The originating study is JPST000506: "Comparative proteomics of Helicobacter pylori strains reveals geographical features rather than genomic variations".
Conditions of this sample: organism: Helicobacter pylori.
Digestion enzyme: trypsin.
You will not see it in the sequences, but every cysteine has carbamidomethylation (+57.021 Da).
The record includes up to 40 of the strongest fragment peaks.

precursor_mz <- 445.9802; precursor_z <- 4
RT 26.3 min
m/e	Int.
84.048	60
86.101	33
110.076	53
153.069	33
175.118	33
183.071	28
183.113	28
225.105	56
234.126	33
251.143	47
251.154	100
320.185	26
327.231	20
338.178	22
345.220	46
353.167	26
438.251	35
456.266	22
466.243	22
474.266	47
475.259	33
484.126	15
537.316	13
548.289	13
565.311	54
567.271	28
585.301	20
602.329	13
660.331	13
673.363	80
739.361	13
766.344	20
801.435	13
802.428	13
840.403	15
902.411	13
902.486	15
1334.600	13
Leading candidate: IHSQVEANTQAQEGLR
Confidence: 0.99
Molecular formula: C73H121N25O27
Monoisotopic mass: 1779.8864 Da
Intensity explained: 45%
Neutral mass: 1779.892 Da
Order taken from the database: I1-H2, E6-N8, G14-L15
Assigned peaks: y(1)+ (175.118), y(3)+ (345.220), y(4)+ (474.266), y(5)+ (602.329), y(6)+ (673.363), y(7)+ (801.435), y(8)+ (902.486), b(2)+ (251.154), b(3)+ (338.178), b(4)+ (466.243), b(5)+ (565.311), y(5)-NH3+ (585.301), b(5)-NH3+ (548.289), a(4)+ (438.251), a(5)+ (537.316)